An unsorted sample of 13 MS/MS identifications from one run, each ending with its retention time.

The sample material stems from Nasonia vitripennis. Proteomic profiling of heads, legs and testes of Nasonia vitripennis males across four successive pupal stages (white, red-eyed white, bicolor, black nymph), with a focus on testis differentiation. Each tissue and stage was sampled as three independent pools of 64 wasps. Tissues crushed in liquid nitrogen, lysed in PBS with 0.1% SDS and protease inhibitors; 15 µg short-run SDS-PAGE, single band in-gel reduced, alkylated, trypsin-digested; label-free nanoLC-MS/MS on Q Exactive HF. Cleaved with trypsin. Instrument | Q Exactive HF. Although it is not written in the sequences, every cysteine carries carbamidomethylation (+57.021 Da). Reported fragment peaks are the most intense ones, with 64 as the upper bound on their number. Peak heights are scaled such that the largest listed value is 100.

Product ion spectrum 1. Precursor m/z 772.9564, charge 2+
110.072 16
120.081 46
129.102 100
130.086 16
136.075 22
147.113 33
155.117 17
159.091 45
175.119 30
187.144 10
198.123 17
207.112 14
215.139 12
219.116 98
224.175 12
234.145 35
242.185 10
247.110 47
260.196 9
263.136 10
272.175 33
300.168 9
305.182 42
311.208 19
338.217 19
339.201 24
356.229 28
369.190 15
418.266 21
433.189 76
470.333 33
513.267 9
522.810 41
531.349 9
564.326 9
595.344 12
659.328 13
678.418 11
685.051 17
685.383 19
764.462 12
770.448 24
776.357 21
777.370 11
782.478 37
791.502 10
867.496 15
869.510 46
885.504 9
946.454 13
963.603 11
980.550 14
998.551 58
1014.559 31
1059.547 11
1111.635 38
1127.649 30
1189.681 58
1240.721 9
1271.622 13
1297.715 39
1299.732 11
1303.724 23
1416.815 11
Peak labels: Imm-F at 120.081, y1-H2O at 129.102, y1-NH3 at 130.086, y1 at 147.113, b2-H2O at 224.175, y2 at 234.145, b2 at 242.185, y3 at 305.182, b3-H2O at 338.217, b3-NH3 at 339.201, b3 at 356.229, y4 at 418.266, y5 at 531.349, b10 2+ at 564.326, y11 2+ at 595.344, y6 at 678.418, y7 at 791.502, b8 at 867.496, b9 at 1014.559, b10 at 1127.649, y11 at 1189.681, b11 at 1240.721, y12 at 1303.724, y13 at 1416.815
Peptide candidates:
  KLNPETALFIIASK (99%)
Looks chimeric with: M(+15.99)VWIESPTNPLLK, charge 2, m/z 772.42; its peaks: b2 at 247.110, y2 at 260.196, b3 at 433.189, y4 at 470.333, y7 at 782.478, y8 at 869.510, y9 at 998.551, y10 at 1111.635, y11 at 1297.715
RT (min): 74.8

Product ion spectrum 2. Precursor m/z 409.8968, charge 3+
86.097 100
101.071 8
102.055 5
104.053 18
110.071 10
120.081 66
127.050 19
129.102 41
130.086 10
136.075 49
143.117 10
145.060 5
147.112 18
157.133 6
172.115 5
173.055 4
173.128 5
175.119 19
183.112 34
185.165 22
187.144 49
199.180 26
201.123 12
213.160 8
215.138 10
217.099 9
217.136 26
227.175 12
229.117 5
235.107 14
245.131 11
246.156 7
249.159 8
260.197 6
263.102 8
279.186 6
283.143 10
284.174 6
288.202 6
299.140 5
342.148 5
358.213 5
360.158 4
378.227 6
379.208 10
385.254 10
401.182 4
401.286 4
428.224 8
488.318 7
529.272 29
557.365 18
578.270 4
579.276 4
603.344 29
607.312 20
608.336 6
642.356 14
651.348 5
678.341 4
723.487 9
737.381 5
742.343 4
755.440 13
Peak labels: Imm-L/I at 86.097, a1 at 102.055, Imm-M at 104.053, Imm-H at 110.071, y1-H2O at 129.102, y1-NH3 at 130.086, y1 at 147.112, a2 at 201.123, b2 at 229.117, y2 at 284.174, b3-H2O at 342.148, internal-MIL at 358.213, b3 at 360.158, y7 2+ at 378.227, y4 at 428.224, y5 at 529.272, y6 at 642.356, y7 at 755.440
Peptide candidates:
  EVMILITGSHK (99%)
RT (min): 47.7

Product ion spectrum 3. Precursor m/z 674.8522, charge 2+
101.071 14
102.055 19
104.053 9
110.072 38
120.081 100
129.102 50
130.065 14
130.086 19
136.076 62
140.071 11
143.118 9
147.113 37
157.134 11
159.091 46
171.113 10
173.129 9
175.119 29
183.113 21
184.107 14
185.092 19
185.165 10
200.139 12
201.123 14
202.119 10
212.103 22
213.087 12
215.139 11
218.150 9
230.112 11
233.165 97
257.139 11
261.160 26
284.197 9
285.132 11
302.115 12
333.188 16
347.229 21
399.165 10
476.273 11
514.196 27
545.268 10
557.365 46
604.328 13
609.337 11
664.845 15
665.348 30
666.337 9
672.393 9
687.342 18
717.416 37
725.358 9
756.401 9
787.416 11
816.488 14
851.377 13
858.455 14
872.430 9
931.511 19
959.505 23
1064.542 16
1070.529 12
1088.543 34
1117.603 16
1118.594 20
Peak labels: Imm-E at 102.055, Imm-F at 120.081, y1-H2O at 129.102, y1-NH3 at 130.086, y1 at 147.113, a2 at 233.165, b2 at 261.160, y3 at 347.229, y5 at 557.365, parent-NH3 2+ at 666.337, y6 at 672.393, y7 at 787.416, y8 at 858.455, y9 at 959.505, y10-H2O at 1070.529, y10 at 1088.543
Peptide candidates:
  FIETADDPLSLK (99%)
RT (min): 65.8

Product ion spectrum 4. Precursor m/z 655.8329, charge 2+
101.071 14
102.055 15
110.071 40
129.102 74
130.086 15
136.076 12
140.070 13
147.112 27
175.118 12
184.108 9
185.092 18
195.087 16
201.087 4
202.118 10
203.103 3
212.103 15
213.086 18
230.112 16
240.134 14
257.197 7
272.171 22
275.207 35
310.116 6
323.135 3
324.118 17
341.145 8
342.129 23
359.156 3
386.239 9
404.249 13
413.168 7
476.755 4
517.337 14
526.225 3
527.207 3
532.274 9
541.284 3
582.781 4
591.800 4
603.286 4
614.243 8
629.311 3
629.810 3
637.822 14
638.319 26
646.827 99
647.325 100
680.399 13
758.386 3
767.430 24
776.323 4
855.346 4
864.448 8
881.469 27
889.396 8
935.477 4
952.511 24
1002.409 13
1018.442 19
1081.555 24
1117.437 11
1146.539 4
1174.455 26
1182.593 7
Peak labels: a1 at 101.071, Imm-E at 102.055, y1-H2O at 129.102, y1-NH3 at 130.086, Imm-Y at 136.076, y1 at 147.112, internal-EA at 201.087, a2 at 202.118, b2-H2O at 212.103, b2-NH3 at 213.086, b2 at 230.112, y2-H2O at 257.197, y2 at 275.207, b3-H2O at 341.145, b3-NH3 at 342.129, b3 at 359.156, y3-H2O at 386.239, y3 at 404.249, b4-NH3 at 413.168, y8 2+ at 476.755, y4 at 517.337, b5-H2O at 526.225, b5-NH3 at 527.207, y9-H2O 2+ at 532.274, y9 2+ at 541.284, b10 2+ at 582.781, y10 2+ at 591.800, b6-NH3 at 614.243, parent-H2O 2+ at 646.827, parent-NH3 2+ at 647.325, y5 at 680.399, y6 at 767.430, b7-H2O at 776.323, y7-NH3 at 864.448, y7 at 881.469, b8-H2O at 889.396, y8-NH3 at 935.477, y8 at 952.511, b9-H2O at 1018.442, y9 at 1081.555, b10-H2O at 1146.539, y10 at 1182.593
Peptide candidates:
  QTEANSYLEKK (99%)
RT (min): 18.6

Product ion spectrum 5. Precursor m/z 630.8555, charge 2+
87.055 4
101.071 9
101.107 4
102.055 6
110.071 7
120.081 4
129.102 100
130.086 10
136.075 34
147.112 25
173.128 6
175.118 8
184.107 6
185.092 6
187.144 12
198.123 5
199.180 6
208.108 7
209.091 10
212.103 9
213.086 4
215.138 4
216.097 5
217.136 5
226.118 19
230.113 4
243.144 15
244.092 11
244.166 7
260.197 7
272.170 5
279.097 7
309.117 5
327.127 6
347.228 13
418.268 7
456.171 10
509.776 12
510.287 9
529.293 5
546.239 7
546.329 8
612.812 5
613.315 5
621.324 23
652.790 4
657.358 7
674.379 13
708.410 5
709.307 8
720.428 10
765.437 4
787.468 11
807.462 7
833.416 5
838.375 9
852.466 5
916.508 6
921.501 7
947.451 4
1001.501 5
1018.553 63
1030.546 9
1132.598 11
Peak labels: Imm-N at 87.055, a1 at 101.107, y1-H2O at 129.102, y1-NH3 at 130.086, Imm-Y at 136.075, y1 at 147.112, b2-NH3 at 226.118, b2 at 243.144, y2 at 260.197, y3 at 347.228, y9 2+ at 509.776, y4 at 510.287, y6 at 720.428, y7 at 807.462, y8 at 921.501, b9 at 1001.501, y9 at 1018.553, y10 at 1132.598
Peptide candidates:
  KNPNSPLYSIK (90%)
Looks chimeric with: QTNELQQASLK, charge 2, m/z 630.33; its peaks: b2 at 230.113, y4 at 418.268, y6 at 674.379, y7 at 787.468, y8 at 916.508, y9 at 1030.546
RT (min): 30.0

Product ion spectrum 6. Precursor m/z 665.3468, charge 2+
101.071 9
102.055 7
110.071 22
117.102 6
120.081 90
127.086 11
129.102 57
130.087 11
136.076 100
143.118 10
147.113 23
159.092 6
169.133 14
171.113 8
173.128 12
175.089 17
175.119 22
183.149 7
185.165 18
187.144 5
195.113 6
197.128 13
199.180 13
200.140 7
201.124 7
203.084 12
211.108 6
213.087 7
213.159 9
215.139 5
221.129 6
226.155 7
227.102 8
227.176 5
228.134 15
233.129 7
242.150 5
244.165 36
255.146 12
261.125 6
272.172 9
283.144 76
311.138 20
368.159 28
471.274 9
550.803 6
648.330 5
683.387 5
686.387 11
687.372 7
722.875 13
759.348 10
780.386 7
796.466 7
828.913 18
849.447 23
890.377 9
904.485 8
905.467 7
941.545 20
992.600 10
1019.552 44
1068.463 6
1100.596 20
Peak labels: Imm-Q at 101.071, Imm-F at 120.081, y1-H2O at 129.102, y1-NH3 at 130.087, Imm-Y at 136.076, internal-GL-CO at 143.118, y1 at 147.113, internal-GL at 171.113, internal-SL-CO at 173.128, internal-SL at 201.124, y2-H2O at 226.155, y2 at 244.165, a2 at 283.144, b2 at 311.138, b3 at 368.159, y6 at 686.387, y7 at 849.447, y9 at 1019.552
Peptide candidates:
  FYGLYNQSLPK (99%)
RT (min): 61.0

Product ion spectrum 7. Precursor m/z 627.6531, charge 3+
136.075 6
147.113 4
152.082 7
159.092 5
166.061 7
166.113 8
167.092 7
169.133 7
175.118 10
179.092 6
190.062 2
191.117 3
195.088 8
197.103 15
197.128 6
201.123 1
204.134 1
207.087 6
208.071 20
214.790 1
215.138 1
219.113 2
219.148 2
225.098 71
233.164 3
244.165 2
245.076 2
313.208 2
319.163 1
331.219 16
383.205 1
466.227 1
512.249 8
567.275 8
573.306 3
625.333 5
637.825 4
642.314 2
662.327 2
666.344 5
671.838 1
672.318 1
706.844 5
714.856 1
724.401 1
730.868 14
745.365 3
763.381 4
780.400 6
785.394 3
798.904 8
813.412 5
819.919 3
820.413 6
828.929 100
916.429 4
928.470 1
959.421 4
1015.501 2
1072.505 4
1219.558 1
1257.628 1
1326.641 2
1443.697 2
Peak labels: Imm-W at 159.092, y2 2+ at 166.113, internal-PV-CO at 169.133, y1 at 175.118, a2 at 197.103, internal-PV at 197.128, b2-H2O at 207.087, b2 at 225.098, y2-H2O at 313.208, y2 at 331.219, internal-PVW at 383.205, internal-PVWE at 512.249, y9 2+ at 573.306, internal-PVWEI at 625.333, y10 2+ at 637.825, internal-PVWEIV at 724.401, y11 2+ at 730.868, y12 2+ at 780.400, y6-NH3 at 785.394, y13-H2O 2+ at 819.919, y13-NH3 2+ at 820.413, y13 2+ at 828.929, y7-NH3 at 916.429, y8-NH3 at 1015.501, y10-NH3 at 1257.628, y11-NH3 at 1443.697
Peptide candidates:
  SHPVWEIVMNELDRR (99%)
RT (min): 79.8

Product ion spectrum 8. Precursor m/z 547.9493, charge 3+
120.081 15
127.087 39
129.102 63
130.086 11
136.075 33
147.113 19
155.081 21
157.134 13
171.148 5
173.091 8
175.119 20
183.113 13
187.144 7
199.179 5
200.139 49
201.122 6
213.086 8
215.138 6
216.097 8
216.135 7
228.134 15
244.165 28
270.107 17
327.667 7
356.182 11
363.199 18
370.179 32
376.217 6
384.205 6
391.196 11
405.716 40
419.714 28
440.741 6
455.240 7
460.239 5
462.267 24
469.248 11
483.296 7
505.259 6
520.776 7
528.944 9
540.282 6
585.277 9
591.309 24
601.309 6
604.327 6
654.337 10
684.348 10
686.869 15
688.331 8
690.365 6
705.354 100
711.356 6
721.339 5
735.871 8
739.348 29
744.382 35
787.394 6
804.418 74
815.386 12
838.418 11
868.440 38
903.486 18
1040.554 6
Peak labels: Imm-F at 120.081, a2 at 127.087, b2 at 155.081, y1 at 175.119, internal-VT-H2O at 183.113, internal-VT at 201.122, internal-PD at 213.086, b3 at 270.107, y3 at 363.199, b7 2+ at 370.179, internal-FHV at 384.205, b8 2+ at 419.714, b9-H2O 2+ at 460.239, y4 at 462.267, b9 2+ at 469.248, y9 2+ at 520.776, y14 3+ at 528.944, y5 at 591.309, y12 2+ at 686.869, y6-NH3 at 688.331, y6 at 705.354, a7 at 711.356, b7-H2O at 721.339, y13-NH3 2+ at 735.871, b7 at 739.348, y13 2+ at 744.382, y7-NH3 at 787.394, y7 at 804.418, b8 at 838.418, y8 at 903.486, y9 at 1040.554
Peptide candidates:
  GPDGKFHVVNEVTSR (99%)
Looks chimeric with: NLYTVETQK, charge 2, m/z 548.29; its peaks: y1 at 147.113, b2 at 228.134, y3 at 376.217, b3 at 391.196, y4 at 505.259, y5 at 604.327, y7 at 868.440
RT (min): 31.9

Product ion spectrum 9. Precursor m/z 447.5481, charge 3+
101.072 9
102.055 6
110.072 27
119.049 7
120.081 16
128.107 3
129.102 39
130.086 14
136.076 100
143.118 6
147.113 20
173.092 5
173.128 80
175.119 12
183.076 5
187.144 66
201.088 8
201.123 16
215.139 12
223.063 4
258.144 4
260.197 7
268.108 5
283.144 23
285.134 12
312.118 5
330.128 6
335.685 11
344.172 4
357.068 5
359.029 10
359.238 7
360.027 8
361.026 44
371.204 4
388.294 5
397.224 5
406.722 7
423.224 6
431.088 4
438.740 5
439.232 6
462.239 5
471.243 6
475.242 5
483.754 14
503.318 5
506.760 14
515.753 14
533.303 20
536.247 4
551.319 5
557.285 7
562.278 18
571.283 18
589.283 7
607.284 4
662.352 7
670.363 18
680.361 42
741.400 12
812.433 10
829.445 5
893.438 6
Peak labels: Imm-E at 102.055, Imm-H at 110.072, Imm-F at 120.081, y1-H2O at 129.102, y1-NH3 at 130.086, Imm-Y at 136.076, y1 at 147.113, y2 at 260.197, a2 at 283.144, y8 3+ at 344.172, y3 at 388.294, y8-CH4SO 2+ at 483.754, y4 at 503.318, y8 2+ at 515.753, y9-CH4SO 2+ at 557.285, y9 2+ at 589.283, y7-CH4SO at 829.445, y7 at 893.438
Peptide candidates:
  YFHNEM(+15.99)DKLK (99%)
RT (min): 16.9

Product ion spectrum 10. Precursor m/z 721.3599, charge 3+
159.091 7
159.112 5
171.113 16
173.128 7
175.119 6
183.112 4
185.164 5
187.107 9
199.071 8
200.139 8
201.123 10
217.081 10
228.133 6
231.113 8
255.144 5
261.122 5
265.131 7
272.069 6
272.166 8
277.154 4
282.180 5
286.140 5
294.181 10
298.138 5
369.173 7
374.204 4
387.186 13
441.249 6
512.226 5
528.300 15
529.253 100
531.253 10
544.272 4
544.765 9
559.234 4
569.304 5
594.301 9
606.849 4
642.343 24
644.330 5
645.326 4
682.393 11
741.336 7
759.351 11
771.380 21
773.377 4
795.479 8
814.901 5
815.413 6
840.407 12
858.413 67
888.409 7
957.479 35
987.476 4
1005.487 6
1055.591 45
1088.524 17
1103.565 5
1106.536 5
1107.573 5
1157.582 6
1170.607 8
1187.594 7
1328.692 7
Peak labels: a2 at 159.112, internal-SI-CO at 173.128, y1 at 175.119, internal-SI-H2O at 183.112, b2 at 187.107, internal-DT-H2O at 199.071, internal-SI at 201.123, internal-DT at 217.081, y2-NH3 at 255.144, y4 2+ at 265.131, b3-H2O at 282.180, y4-NH3 at 512.226, y4 at 529.253, y5 at 642.343, b6 at 644.330, b7-H2O at 741.336, b7 at 759.351, y6 at 771.380, y14-H2O 2+ at 814.901, b8-H2O at 840.407, b8 at 858.413, y8 at 957.479, b9-H2O at 987.476, b9 at 1005.487, b10-H2O at 1088.524, b10 at 1106.536, b11-H2O at 1187.594
Peptide candidates:
  VSIDTQDVFTVVSEIPCPR (90%)
Looks chimeric with: LGTDPYLLQFFK, charge 2, m/z 721.39; its peaks: b2 at 171.113, y2 at 294.181, b4 at 387.186, y3 at 441.249, y4 at 569.304, y5 at 682.393, y6 at 795.479, y8 at 1055.591, y11 at 1328.692
RT (min): 85.1

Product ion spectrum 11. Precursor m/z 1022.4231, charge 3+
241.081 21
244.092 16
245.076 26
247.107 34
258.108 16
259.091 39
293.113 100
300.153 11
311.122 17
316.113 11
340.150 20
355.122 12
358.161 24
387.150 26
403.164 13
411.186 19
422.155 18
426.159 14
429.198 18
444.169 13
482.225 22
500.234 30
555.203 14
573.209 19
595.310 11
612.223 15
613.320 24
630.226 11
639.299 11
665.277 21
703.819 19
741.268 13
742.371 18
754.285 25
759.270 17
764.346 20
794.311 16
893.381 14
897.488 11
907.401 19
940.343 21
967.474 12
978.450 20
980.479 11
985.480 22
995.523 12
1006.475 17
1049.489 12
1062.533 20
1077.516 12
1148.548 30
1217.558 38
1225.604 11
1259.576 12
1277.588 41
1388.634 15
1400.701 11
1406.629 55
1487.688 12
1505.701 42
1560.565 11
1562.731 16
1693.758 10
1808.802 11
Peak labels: internal-EE-H2O at 241.081, internal-GEG at 244.092, b2 at 245.076, internal-EGA at 258.108, internal-EE at 259.091, y2-H2O at 293.113, internal-DLA at 300.153, y2 at 311.122, internal-EGE at 316.113, b3-H2O at 340.150, b3 at 358.161, internal-EGAE at 387.150, internal-VGMD at 403.164, b4-H2O at 411.186, y3-H2O at 422.155, b4 at 429.198, b5-H2O at 482.225, b5 at 500.234, b6-H2O at 595.310, b6 at 613.320, b11 2+ at 639.299, b12 2+ at 703.819, b7 at 742.371, y7 at 754.285, y9 at 940.343, b9-H2O at 967.474, b9 at 985.480, b10 at 1148.548, b11-H2O at 1259.576, b11 at 1277.588, b12-H2O at 1388.634, b12 at 1406.629, b13-H2O at 1487.688, b13 at 1505.701, y15 at 1560.565, b14 at 1562.731, b15 at 1693.758, b16 at 1808.802
Peptide candidates:
  EDLAALEKDYEEVGMDSTEGEGEGAEEY (99%)
RT (min): 81.8

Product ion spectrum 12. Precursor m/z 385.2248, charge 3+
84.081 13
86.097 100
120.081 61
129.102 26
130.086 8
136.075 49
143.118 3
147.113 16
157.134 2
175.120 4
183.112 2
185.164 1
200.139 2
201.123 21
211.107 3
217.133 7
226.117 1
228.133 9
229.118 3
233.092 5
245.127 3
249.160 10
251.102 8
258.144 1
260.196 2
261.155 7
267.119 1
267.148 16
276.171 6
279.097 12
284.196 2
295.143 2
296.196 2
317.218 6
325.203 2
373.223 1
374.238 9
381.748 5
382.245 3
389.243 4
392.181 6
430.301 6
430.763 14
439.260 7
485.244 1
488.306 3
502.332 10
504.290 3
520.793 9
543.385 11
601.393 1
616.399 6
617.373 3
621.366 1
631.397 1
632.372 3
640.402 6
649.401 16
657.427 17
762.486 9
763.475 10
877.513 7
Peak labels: Imm-K-NH3 at 84.081, Imm-L/I at 86.097, Imm-F at 120.081, y1-H2O at 129.102, y1-NH3 at 130.086, Imm-Y at 136.075, y1 at 147.113, internal-DI-CO at 201.123, internal-DI at 229.118, a2 at 249.160, internal-YD-CO at 251.102, y2 at 261.155, internal-FK at 276.171, internal-YD at 279.097, y5 2+ at 325.203, y3 at 374.238, y6 2+ at 381.748, b3 at 392.181, y7 2+ at 439.260, y4 at 502.332, y8 2+ at 520.793, y5-NH3 at 632.372, y5 at 649.401, y6 at 762.486, y7 at 877.513
Peptide candidates:
  LYDIFKLNK (99%)
Looks chimeric with: INILGLK, charge 2, m/z 385.76; its peaks: b2 at 228.133, y2 at 260.196, y3 at 317.218, y4 at 430.301, y5 at 543.385, y6 at 657.427
RT (min): 62.0

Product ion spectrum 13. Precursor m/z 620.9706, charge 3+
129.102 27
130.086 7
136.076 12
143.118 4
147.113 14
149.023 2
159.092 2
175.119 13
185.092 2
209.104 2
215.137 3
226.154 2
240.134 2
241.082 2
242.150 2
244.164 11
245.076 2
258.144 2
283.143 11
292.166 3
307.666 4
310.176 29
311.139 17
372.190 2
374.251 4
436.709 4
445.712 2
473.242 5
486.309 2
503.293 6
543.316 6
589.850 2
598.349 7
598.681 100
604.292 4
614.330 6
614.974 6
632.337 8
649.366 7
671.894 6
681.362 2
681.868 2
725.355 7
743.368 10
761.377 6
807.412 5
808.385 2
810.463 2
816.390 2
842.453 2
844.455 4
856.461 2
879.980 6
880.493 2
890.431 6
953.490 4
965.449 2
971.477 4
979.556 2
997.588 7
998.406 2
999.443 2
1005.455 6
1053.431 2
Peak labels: y1 at 175.119, y5-H2O 2+ at 307.666, b6 2+ at 372.190, y3 at 374.251, y7-H2O 2+ at 436.709, y7 2+ at 445.712, y4 at 503.293, y5-H2O at 614.330, parent-H2O 3+ at 614.974, y5 at 632.337, b6-H2O at 725.355, b6 at 743.368, y6 at 761.377, b7 at 856.461, y7 at 890.431, b8 at 971.477, y8 at 1005.455
Peptide candidates:
  ETLRDQLDEEEEAKR (99%)
RT (min): 32.5